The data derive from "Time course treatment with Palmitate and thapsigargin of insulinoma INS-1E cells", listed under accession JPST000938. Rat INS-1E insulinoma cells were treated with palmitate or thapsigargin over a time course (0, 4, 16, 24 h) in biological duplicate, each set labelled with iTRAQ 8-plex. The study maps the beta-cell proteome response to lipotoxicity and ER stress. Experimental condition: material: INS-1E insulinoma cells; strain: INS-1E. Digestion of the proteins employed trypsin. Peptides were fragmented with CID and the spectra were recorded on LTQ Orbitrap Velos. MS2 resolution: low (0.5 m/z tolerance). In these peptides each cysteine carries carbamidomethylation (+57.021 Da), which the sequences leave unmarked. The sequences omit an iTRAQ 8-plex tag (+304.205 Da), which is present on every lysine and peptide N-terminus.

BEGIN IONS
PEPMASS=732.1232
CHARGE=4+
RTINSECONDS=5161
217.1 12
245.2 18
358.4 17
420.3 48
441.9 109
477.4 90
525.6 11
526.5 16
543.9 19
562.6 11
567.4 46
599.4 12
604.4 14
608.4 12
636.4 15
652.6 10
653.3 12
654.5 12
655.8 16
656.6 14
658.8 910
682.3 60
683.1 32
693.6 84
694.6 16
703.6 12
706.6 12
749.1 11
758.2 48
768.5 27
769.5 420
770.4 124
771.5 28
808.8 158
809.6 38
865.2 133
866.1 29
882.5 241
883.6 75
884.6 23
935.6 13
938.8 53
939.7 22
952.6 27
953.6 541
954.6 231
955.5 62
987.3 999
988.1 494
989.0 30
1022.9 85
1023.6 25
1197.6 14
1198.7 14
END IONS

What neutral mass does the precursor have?
With 1.00728 as the proton mass, (m/z − 1.00728) × 4 = 2924.464 Da.

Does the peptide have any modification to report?
No.

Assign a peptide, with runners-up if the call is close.
DFSDLAPFITEGLEVHFVEHYR, 0.99

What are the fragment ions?
693.6 is y11 2+; 808.8 is y13 2+; 865.2 is y14 2+; 938.8 is y15 2+; 987.3 is y16 2+; 658.8 is y16 3+; 1022.9 is y17 2+; 682.3 is y17 3+; 420.3 is b1; 567.4 is b2; 769.5 is b4; 882.5 is b5; 441.9 is b5 2+; 953.6 is b6; 477.4 is b6 2+; 770.4 is b4 isotope; 883.6 is b5 isotope; 954.6 is b6 isotope

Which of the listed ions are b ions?
b1, b2, b4, b5 and b6.

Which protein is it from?
Lon protease homolog, mitochondrial (Lonp1, Q924S5, Rattus norvegicus), residues 909 to 930.